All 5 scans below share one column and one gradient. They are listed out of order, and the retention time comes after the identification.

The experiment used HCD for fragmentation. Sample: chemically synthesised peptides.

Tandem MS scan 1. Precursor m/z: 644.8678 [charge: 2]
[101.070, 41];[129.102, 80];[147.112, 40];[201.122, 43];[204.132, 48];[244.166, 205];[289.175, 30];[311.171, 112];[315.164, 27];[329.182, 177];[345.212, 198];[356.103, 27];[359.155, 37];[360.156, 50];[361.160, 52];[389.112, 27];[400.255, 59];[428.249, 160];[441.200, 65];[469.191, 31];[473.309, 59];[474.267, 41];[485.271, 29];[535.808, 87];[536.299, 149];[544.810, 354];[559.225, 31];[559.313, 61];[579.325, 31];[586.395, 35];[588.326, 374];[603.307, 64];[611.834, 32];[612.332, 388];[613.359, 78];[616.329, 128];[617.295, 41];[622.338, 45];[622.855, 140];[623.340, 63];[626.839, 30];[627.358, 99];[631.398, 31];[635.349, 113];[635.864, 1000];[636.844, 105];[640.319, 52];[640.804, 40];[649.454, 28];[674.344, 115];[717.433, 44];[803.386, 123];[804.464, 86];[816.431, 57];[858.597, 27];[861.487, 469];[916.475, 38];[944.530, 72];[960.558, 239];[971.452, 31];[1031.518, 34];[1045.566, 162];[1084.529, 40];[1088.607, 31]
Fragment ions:
precursor-H2O^2: 635.864
y8: 861.487
y11^2: 588.326
y10^2: 544.810
y9: 960.558
y2: 244.166
y3: 345.212
b3: 329.182
b10: 1045.566
b4: 428.249
y10-NH3^2: 536.299
b3-H2O: 311.171
y10-H2O^2: 535.808
y7: 804.464
y1-H2O: 129.102
b9: 944.530
y4: 473.309
a4: 400.255
b8: 816.431
y6: 717.433
b2: 201.122
immonium Q: 101.070
y1: 147.112
y5: 586.395
y10: 1088.607
y11-H2O^2: 579.325
b5: 485.271
int. SQV: 315.164
Interpretation: LSQVGSMLKTPK
Confidence: almost certain, 99%
Other candidates: none in contention
tR = 27.8 min

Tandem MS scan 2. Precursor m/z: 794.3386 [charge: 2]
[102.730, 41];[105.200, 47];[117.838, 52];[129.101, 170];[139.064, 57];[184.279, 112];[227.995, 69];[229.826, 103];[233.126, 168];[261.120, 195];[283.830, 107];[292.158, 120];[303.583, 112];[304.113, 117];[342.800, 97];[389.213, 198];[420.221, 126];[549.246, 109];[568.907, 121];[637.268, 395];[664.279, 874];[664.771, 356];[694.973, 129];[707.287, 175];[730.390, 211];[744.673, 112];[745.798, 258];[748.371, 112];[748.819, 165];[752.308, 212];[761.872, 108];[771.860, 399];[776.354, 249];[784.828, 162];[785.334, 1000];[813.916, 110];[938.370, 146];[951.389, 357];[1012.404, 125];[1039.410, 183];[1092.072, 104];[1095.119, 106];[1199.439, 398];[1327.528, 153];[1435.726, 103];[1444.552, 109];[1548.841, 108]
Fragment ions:
precursor-H2O^2: 785.334
y10^2: 664.279
y9: 1199.439
y5: 637.268
b7: 951.389
y11^2: 745.798
y6: 752.308
b3: 389.213
b2: 261.120
y8: 1039.410
y1-H2O: 129.101
a2: 233.126
y10: 1327.528
y7: 938.370
y3: 420.221
b4: 549.246
Interpretation: PYKC(cam)TWDGC(cam)SWK
Confidence: almost certain, 99%
Other candidates: none in contention
tR = 27.8 min

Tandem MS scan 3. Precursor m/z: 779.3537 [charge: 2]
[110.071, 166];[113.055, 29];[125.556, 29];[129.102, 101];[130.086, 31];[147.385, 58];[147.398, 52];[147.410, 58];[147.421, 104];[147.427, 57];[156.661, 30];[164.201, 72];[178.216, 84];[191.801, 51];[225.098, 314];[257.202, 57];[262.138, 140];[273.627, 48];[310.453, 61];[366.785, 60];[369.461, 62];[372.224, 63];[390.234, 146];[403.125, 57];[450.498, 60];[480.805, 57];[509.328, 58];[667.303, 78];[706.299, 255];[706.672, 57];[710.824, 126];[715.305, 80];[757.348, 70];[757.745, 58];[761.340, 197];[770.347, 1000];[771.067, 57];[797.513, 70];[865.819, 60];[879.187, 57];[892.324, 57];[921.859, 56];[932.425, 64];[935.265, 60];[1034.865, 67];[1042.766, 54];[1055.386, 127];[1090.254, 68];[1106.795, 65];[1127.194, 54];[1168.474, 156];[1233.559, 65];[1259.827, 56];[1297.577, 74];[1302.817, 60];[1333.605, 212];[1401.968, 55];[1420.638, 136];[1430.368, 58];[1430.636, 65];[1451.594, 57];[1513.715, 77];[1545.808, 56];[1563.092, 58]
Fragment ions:
precursor-H2O^2: 770.347
b2: 225.098
b11^2: 706.299
y10: 1333.605
immonium H: 110.071
b9: 1168.474
y3: 390.234
y2: 262.138
y11: 1420.638
b8: 1055.386
y11^2: 710.824
y1-H2O: 129.102
y10^2: 667.303
y3-H2O: 372.224
b7: 892.324
y1-NH3: 130.086
Interpretation: HSTYNC(cam)EYIKDK
Confidence: almost certain, 99%
Other candidates: none in contention
tR = 16.6 min

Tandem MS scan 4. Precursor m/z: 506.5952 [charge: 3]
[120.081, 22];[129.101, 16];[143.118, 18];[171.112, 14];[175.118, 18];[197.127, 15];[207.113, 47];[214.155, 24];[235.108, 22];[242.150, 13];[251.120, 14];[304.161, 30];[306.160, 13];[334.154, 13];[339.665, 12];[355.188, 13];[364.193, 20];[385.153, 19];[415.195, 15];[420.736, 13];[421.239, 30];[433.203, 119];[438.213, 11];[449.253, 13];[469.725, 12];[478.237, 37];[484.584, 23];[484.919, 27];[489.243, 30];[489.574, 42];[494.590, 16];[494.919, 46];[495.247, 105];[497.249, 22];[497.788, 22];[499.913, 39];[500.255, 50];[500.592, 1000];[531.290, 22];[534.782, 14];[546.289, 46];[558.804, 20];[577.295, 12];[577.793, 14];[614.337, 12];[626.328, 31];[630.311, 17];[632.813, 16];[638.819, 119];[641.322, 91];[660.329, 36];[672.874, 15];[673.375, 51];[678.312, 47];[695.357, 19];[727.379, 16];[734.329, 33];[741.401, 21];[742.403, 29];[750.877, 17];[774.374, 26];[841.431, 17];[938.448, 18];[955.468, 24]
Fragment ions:
precursor-H2O^3: 500.592
y3: 433.203
y10^2: 638.819
y4: 546.289
b8-NH3^2: 478.237
y5: 660.329
b5-NH3: 626.328
y2: 304.161
y6: 774.374
b8-NH3: 955.468
a2: 214.155
y9^2: 558.804
b6-NH3^2: 364.193
b3-NH3: 385.153
y11^2: 695.357
y1: 175.118
y10-NH3^2: 630.311
b6-NH3: 727.379
y3-H2O: 415.195
b9-NH3^2: 534.782
b2: 242.150
y7^2: 438.213
Interpretation: QLC(cam)KLTNNLEER
Confidence: almost certain, 99%
Other candidates: none in contention
tR = 24.9 min

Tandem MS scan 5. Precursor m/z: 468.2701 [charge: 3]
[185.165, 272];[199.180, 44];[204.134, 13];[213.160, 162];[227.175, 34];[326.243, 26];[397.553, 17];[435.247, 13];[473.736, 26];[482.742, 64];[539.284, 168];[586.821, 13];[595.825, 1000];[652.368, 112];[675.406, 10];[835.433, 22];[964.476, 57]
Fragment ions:
y10^2: 595.825
a2: 185.165
y9^2: 539.284
b2: 213.160
y11^2: 652.368
y8^2: 482.742
y8: 964.476
int. IL-CO: 199.180
int. IL: 227.175
y8-H2O^2: 473.736
b3: 326.243
y7: 835.433
y10^3: 397.553
y2: 204.134
y10-H2O^2: 586.821
y11^3: 435.247
y6: 675.406
Interpretation: VILIEC(cam)TELKGK
Confidence: almost certain, 99%
Other candidates: none in contention
tR = 33.2 min